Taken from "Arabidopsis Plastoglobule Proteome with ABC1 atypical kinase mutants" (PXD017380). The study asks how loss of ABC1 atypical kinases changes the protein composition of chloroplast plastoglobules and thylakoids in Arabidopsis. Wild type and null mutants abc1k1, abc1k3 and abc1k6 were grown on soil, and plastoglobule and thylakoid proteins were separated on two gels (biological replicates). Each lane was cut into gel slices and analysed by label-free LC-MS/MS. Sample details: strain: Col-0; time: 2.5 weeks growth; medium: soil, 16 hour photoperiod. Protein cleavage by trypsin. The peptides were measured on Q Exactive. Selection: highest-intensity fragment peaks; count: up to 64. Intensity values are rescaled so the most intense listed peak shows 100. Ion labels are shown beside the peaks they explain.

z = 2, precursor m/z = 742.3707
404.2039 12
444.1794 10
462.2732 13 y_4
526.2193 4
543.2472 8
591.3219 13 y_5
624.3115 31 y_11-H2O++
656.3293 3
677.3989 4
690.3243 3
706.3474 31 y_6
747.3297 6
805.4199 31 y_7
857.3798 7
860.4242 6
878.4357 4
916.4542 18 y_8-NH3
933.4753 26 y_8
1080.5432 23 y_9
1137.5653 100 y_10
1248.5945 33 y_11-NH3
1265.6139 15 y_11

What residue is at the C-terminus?
Lysine, K.

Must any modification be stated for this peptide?
Negative.

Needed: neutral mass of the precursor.
Multiplying (m/z − 1.00728) by 2 gives a neutral mass of 1482.727 Da.

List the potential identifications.
AFQGFQVDEALMK - 0.99

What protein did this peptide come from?
Ornithine transcarbamylase, chloroplastic (OTC, O50039), residues 310 to 322 (other genes whose proteins hold it: 2).

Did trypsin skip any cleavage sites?
None present.

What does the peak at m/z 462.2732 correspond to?
m/z 462.2732 = y_4; the last 4 residues (ALMK), charge 1+.

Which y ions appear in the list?
y4, y5, y6, y7, y8, y9, y10 and y11.